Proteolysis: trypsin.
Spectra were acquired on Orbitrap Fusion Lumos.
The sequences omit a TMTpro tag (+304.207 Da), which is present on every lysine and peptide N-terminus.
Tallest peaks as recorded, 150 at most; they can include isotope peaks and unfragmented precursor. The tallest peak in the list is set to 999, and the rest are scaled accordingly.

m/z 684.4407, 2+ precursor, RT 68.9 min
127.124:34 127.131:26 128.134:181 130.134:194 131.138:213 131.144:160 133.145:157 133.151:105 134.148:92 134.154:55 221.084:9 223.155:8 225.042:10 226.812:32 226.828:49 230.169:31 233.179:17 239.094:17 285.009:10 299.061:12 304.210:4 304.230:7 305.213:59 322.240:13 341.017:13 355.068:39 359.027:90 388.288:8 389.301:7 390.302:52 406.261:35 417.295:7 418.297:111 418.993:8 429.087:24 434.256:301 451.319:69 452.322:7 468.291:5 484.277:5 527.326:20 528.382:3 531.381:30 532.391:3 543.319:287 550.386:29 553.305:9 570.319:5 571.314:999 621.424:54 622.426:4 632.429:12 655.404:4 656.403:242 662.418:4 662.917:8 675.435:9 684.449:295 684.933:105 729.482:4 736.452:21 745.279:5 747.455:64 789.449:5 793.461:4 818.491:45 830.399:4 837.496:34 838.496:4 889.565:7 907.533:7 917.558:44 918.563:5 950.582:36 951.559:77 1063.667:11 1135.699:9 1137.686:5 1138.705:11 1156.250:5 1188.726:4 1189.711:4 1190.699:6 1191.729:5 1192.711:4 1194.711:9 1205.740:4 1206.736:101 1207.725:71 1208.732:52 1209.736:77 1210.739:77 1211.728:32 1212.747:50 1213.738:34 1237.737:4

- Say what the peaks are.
  451.32 is y(1), 550.39 is y(2), 621.42 is y(3), 736.45 is y(4), 837.50 is y(5), 950.58 is y(6), 418.30 is b(1), 531.38 is b(2), 632.43 is b(3), 747.46 is b(4), 818.49 is b(5), 917.56 is b(6), 390.30 is a(1), 889.57 is a(6), 675.44 is precursor-H2O++, 305.21 is cleaved tag, 127.12 is reporter ion, 127.13 is reporter ion, 128.13 is reporter ion, 130.13 is reporter ion, 131.14 is reporter ion, 131.14 is reporter ion, 133.15 is reporter ion, 133.15 is reporter ion, 134.15 is reporter ion, 134.15 is reporter ion, 452.32 is y(1) isotope, 622.43 is y(3) isotope, 838.50 is y(5) isotope, 918.56 is b(6) isotope

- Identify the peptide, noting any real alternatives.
  LLTDAVK
Chance of being right: 99%

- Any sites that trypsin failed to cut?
  Zero.

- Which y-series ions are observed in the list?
  y1, y2, y3, y4, y5 and y6.

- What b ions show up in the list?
  b1, b2, b3, b4, b5 and b6.

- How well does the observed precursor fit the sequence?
  Against the calculated m/z of 684.4413, the error is -0.9 ppm.